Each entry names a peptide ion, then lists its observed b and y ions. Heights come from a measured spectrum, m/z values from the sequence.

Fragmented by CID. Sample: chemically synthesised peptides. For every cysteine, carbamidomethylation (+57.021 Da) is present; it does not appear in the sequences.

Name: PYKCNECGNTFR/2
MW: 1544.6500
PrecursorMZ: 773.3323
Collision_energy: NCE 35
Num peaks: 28
261.123 5 b_2
322.187 4 y_2
389.218 10 b_3
396.671 1 b_6^2
423.235 8 y_3
505.197 1 b_8^2
537.278 5 y_4
549.249 8 b_4
562.218 1 b_9^2
579.227 9 y_9^2
594.299 17 y_5
612.742 2 b_10^2
643.274 96 y_10^2
663.292 10 b_5
686.276 2 b_11^2
724.806 44 y_11^2
754.330 37 y_6
792.334 11 b_6
883.373 15 y_7
952.365 9 b_7
997.416 38 y_8
1009.387 3 b_8
1123.430 6 b_9
1157.446 100 y_9
1224.477 4 b_10
1285.541 18 y_10
1371.546 11 b_11
1448.604 1 y_11

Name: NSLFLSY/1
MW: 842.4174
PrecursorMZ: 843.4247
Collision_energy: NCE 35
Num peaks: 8
269.113 3 y_2
315.166 17 b_3
382.197 2 y_3
462.235 35 b_4
529.266 18 y_4
575.319 100 b_5
642.350 9 y_5
662.351 85 b_6

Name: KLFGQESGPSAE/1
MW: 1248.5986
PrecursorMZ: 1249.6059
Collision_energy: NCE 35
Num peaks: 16
403.182 3 y_4
446.276 2 b_4
460.204 4 y_5
547.236 5 y_6
574.335 8 b_5
676.278 3 y_7
703.377 30 b_6
790.409 27 b_7
804.337 2 y_8
847.431 37 b_8
861.358 13 y_9
944.484 4 b_9
1008.427 18 y_10
1031.516 19 b_10
1102.553 100 b_11
1121.511 16 y_11

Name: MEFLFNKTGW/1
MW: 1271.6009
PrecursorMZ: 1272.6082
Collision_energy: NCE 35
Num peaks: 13
363.166 1 y_3
408.159 10 b_3
491.261 16 y_4
521.243 7 b_4
605.304 24 y_5
668.311 12 b_5
752.373 20 y_6
782.354 12 b_6
865.457 8 y_7
910.449 18 b_7
1011.497 100 b_8
1012.525 26 y_8
1068.518 41 b_9

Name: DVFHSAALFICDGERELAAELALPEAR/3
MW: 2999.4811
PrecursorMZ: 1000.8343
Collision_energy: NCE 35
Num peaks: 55
362.171 2 b_3
375.199 2 y_3
385.232 2 y_7^2
421.214 1 b_8^2
472.251 15 y_4
494.748 1 b_9^2
499.230 8 b_4
520.790 4 y_10^2
577.332 2 y_11^2
585.336 9 y_5
586.262 9 b_5
631.305 1 b_11^2
641.854 4 y_12^2
656.373 13 y_6
657.299 7 b_6
688.819 3 b_12^2
717.330 2 b_13^2
719.904 4 y_13^2
728.336 14 b_7
769.457 10 y_7
781.851 2 b_14^2
784.426 4 y_14^2
812.936 100 y_15^2
841.420 14 b_8
859.901 6 b_15^2
870.450 22 y_16^2
898.499 7 y_8
924.423 7 b_16^2
950.465 36 y_17^2
969.536 27 y_9
980.965 10 b_17^2
988.489 12 b_9
1007.007 4 y_18^2
1016.483 6 b_18^2
1040.573 10 y_10
1052.002 6 b_19^2
1080.541 42 y_19^2
1101.573 13 b_10
1116.523 13 b_20^2
1137.083 40 y_20^2
1153.658 9 y_11
1172.602 49 y_21^2
1208.120 59 y_22^2
1251.636 74 y_23^2
1261.603 7 b_11
1265.126 22 b_23^2
1282.700 6 y_12
1313.652 5 b_24^2
1320.166 9 y_24^2
1376.630 19 b_12
1393.700 4 y_25^2
1413.692 5 b_26^2
1433.652 3 b_13
1443.234 3 y_26^2
1624.865 3 y_15

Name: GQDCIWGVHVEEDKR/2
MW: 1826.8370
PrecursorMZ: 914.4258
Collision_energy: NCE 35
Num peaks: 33
301.114 3 b_3
303.214 47 y_2
418.241 10 y_3
461.145 7 b_4
506.265 3 y_8^2
527.232 2 b_9^2
534.775 2 y_9^2
547.283 20 y_4
574.229 10 b_5
627.815 10 y_10^2
641.288 10 b_11^2
676.326 46 y_5
684.357 5 y_11^2
760.308 10 b_6
763.322 2 b_13^2
764.372 100 y_12^2
775.394 39 y_6
817.330 10 b_7
821.886 20 y_13^2
827.370 5 b_14^2
885.915 5 y_14^2
1011.522 25 y_8
1053.457 22 b_9
1068.543 94 y_9
1152.526 36 b_10
1254.623 87 y_10
1281.568 20 b_11
1367.707 9 y_11
1410.611 15 b_12
1525.638 68 b_13
1527.737 21 y_12
1642.764 3 y_13
1653.733 23 b_14

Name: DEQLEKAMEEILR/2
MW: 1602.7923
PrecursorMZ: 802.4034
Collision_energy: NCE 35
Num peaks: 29
245.077 6 b_2
288.203 3 y_2
372.182 1 b_6^2
373.135 22 b_3
401.287 10 y_3
486.219 16 b_4
495.276 4 y_8^2
530.330 22 y_4
559.797 2 y_9^2
615.262 12 b_5
616.339 13 y_10^2
658.806 3 b_11^2
659.372 19 y_5
680.369 32 y_11^2
715.348 1 b_12^2
743.357 3 b_6
744.890 75 y_12^2
790.413 49 y_6
814.394 10 b_7
861.450 100 y_7
945.435 6 b_8
989.545 81 y_8
1074.477 7 b_9
1118.587 56 y_9
1203.520 5 b_10
1231.672 21 y_10
1316.604 3 b_11
1359.730 1 y_11
1429.688 4 b_12

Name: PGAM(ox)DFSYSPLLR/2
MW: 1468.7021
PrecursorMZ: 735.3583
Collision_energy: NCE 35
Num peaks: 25
226.119 7 b_3
288.203 2 y_2
373.154 24 b_4
401.287 3 y_3
418.237 1 y_7^2
488.181 40 b_5
498.340 39 y_4
549.285 1 y_9^2
585.372 49 y_5
622.803 6 y_10^2
635.249 13 b_6
658.321 11 y_11^2
686.832 8 y_12^2
722.281 6 b_7
748.435 43 y_6
835.467 83 y_7
885.345 7 b_8
972.377 11 b_9
982.536 100 y_8
1097.563 38 y_9
1182.514 4 b_11
1244.598 12 y_10
1295.598 7 b_12
1315.635 3 y_11
1372.657 7 y_12

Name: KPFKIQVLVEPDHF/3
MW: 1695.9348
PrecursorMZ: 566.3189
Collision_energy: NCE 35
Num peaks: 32
187.115 2 b_3^2
226.155 3 b_2
303.145 9 y_2
307.705 2 b_5^2
322.637 2 y_5^2
372.172 5 y_6^2
373.223 8 b_3
418.172 3 y_3
421.268 12 b_7^2
428.714 6 y_7^2
477.810 32 b_8^2
501.318 11 b_4
515.225 32 y_4
527.345 15 b_9^2
542.277 27 y_9^2
591.866 8 b_10^2
614.402 11 b_5
640.392 6 b_11^2
644.267 23 y_5
662.867 12 y_11^2
697.906 18 b_12^2
736.401 33 y_12^2
742.461 12 b_6
743.336 48 y_6
766.435 8 b_13^2
784.927 100 y_13^2
841.529 6 b_7
856.420 15 y_7
954.614 3 b_8
955.488 6 y_8
1083.547 2 y_9
1196.631 2 y_10

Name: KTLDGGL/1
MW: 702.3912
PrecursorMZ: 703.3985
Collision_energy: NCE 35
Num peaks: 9
230.150 5 b_2
246.145 3 y_3
343.234 15 b_3
361.172 9 y_4
458.261 100 b_4
474.256 16 y_5
515.282 12 b_5
572.304 30 b_6
575.304 25 y_6

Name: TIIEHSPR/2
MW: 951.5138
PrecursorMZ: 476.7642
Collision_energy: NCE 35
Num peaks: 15
175.119 2 y_1
215.139 25 b_2
248.635 11 y_4^2
272.172 7 y_2
313.156 2 y_5^2
328.223 6 b_3
359.204 20 y_3
369.698 100 y_6^2
426.240 8 y_7^2
457.266 6 b_4
496.263 33 y_4
594.325 9 b_5
625.305 38 y_5
681.357 5 b_6
738.389 65 y_6